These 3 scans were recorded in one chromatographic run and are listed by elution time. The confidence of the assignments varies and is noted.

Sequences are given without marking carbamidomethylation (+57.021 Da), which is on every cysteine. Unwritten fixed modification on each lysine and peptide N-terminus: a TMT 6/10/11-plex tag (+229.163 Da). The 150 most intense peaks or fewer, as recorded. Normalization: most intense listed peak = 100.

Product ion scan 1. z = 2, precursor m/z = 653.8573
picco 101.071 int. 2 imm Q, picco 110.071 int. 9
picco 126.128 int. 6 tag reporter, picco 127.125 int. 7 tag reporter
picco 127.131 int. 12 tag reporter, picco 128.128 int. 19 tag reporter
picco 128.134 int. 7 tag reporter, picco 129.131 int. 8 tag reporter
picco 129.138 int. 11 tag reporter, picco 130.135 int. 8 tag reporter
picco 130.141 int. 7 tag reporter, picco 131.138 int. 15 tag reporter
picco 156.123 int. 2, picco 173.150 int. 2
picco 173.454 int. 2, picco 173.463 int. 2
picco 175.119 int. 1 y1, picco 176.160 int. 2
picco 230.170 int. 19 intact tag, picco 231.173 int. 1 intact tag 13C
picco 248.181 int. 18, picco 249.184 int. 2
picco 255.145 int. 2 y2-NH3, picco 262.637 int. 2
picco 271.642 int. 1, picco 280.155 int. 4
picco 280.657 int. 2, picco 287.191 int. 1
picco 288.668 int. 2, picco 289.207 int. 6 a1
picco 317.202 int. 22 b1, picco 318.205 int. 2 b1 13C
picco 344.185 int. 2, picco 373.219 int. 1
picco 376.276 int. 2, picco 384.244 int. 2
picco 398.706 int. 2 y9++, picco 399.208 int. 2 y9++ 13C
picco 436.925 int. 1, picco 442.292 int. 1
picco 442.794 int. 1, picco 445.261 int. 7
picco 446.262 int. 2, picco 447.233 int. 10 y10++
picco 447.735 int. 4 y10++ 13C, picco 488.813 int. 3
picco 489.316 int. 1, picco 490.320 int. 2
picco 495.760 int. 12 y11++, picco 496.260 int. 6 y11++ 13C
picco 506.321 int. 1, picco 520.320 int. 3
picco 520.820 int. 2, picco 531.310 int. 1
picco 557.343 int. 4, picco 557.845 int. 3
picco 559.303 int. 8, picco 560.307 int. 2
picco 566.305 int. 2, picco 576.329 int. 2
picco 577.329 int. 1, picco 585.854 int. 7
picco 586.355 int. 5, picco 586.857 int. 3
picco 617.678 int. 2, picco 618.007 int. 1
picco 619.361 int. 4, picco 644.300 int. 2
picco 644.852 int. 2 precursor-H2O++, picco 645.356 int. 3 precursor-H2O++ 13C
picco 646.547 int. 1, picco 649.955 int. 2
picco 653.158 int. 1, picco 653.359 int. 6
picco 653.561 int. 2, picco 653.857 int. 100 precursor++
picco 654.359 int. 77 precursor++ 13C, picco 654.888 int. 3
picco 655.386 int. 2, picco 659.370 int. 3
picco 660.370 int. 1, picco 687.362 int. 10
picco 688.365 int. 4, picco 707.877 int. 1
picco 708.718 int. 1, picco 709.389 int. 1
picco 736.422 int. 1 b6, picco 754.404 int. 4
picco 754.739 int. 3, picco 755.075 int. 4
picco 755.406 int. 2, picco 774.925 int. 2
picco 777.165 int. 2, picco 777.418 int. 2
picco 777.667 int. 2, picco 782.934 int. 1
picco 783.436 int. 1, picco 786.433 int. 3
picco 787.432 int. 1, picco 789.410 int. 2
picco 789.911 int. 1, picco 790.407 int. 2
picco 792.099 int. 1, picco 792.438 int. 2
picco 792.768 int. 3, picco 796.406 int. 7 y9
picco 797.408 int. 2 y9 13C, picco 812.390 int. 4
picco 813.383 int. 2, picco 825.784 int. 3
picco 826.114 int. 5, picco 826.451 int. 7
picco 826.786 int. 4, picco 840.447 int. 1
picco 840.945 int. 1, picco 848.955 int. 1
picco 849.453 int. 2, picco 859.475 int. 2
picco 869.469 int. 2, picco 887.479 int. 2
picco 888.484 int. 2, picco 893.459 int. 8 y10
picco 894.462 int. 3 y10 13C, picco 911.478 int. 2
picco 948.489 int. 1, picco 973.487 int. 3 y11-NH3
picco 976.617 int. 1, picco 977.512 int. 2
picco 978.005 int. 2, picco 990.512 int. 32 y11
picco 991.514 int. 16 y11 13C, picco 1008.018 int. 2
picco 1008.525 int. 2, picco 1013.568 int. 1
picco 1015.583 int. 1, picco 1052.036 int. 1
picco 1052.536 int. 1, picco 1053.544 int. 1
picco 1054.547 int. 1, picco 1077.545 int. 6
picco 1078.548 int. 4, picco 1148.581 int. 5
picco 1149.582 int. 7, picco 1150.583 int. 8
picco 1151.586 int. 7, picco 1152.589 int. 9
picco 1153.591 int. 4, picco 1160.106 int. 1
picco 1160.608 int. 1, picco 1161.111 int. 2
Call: SPPPGAQGGGPR (0.70)
Observed mass: 1305.700 Da

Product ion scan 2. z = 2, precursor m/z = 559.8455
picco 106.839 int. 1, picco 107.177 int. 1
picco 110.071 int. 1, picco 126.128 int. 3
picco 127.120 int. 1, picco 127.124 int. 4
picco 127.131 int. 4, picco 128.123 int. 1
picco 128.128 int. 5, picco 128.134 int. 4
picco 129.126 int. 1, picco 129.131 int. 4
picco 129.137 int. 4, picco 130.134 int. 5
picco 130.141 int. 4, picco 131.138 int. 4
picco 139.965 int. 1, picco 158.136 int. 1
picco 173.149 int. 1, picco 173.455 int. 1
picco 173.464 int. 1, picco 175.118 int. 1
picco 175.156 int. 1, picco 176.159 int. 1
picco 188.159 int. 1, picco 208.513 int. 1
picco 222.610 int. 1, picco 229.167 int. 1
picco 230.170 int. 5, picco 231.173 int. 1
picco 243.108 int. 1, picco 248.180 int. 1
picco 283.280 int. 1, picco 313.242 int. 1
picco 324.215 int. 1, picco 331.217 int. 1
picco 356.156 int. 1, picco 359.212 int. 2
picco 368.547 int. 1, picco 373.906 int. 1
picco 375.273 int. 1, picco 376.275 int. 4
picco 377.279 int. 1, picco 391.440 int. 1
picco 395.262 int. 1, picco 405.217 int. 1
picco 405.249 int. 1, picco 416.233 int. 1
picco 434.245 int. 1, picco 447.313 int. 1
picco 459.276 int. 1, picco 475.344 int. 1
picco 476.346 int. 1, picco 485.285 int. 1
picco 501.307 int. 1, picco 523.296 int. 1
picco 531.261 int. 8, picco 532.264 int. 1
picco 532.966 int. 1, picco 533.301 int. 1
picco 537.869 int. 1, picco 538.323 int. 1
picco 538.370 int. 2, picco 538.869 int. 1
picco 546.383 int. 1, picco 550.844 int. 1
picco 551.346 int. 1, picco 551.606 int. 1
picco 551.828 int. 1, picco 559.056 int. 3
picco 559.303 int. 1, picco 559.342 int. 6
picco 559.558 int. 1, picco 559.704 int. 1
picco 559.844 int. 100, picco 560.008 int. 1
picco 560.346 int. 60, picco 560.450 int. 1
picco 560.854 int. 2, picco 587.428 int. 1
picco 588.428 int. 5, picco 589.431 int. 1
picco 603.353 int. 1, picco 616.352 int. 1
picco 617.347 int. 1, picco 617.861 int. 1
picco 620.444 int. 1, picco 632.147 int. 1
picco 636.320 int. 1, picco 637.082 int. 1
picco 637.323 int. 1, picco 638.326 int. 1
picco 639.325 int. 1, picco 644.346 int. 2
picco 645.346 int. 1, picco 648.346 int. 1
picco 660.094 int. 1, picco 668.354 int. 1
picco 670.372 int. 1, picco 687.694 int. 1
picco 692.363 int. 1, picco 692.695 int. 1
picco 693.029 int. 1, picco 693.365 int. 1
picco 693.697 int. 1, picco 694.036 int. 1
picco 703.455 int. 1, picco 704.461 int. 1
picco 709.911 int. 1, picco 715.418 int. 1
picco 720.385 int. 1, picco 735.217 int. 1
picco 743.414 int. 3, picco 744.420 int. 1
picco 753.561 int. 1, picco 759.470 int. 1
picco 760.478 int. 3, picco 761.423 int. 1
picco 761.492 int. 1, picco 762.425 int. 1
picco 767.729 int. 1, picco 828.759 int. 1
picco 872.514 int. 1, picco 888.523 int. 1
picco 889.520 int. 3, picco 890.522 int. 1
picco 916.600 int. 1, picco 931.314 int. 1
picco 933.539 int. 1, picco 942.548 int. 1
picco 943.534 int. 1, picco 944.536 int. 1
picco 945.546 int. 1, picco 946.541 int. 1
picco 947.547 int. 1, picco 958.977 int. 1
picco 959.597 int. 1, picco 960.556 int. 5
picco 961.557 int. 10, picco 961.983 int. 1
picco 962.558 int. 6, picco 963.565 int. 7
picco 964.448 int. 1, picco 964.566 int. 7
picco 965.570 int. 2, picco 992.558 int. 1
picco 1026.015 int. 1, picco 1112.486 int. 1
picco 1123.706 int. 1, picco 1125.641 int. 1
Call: unidentified
Observed mass: 1117.676 Da

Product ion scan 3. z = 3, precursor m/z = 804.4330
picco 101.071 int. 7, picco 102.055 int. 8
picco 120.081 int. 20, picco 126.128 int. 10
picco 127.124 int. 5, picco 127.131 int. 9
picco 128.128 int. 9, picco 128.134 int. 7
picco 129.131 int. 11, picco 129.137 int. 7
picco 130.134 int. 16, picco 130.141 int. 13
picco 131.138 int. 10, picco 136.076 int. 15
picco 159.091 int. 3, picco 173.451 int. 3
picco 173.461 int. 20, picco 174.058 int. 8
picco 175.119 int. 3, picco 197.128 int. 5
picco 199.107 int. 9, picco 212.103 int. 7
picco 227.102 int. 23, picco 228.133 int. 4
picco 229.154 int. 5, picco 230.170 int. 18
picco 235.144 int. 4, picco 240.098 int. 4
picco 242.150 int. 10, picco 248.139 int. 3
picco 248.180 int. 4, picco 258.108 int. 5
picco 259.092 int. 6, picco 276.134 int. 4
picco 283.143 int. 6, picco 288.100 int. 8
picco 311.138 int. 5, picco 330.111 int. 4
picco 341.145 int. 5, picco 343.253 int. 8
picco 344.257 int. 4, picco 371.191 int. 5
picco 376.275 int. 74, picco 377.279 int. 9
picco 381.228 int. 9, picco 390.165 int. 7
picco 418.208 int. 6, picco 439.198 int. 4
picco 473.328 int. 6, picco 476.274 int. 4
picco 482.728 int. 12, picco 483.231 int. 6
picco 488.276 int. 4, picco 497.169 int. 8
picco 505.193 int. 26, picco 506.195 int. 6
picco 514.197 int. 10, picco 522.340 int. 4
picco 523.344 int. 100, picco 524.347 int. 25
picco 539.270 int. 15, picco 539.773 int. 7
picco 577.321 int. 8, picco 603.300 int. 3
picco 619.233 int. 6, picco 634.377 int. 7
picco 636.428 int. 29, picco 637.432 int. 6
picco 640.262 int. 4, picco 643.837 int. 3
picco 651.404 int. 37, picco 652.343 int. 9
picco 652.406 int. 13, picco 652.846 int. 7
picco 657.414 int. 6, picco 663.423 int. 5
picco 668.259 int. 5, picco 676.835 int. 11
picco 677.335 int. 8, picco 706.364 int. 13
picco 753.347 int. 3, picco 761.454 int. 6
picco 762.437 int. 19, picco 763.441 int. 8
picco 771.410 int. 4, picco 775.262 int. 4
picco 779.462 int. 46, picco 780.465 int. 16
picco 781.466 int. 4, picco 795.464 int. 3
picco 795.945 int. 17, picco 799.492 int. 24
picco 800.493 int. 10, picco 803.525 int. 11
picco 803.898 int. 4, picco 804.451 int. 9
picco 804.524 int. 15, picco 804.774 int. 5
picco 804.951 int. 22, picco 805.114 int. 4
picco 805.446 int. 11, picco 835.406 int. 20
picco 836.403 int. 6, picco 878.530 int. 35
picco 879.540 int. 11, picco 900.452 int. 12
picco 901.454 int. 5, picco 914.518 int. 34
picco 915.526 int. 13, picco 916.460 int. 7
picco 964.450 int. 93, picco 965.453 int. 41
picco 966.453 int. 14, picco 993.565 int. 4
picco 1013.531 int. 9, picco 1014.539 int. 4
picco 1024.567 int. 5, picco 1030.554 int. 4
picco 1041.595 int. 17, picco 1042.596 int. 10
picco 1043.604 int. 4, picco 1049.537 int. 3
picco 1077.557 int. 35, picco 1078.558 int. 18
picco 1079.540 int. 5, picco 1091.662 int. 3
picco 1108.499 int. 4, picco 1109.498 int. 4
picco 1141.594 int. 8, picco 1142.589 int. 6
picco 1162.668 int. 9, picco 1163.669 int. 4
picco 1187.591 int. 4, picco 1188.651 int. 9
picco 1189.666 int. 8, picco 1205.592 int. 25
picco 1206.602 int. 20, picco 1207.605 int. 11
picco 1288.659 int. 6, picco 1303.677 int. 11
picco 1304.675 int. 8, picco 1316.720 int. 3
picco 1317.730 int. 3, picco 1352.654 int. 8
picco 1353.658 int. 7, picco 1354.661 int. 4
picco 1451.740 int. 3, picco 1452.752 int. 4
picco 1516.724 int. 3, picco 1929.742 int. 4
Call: no reliable match
Observed mass: 2410.277 Da

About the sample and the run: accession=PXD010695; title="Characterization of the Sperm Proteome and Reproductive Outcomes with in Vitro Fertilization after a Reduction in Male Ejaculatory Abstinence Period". Species sampled: Homo sapiens. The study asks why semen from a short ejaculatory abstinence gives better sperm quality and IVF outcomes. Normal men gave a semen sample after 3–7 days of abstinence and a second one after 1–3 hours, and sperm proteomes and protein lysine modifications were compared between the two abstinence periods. Sample conditions: material: sperm from semen; clinical group: normal. Peptides were generated by digestion with trypsin. The spectra come from Orbitrap Fusion, and fragmentation was by HCD.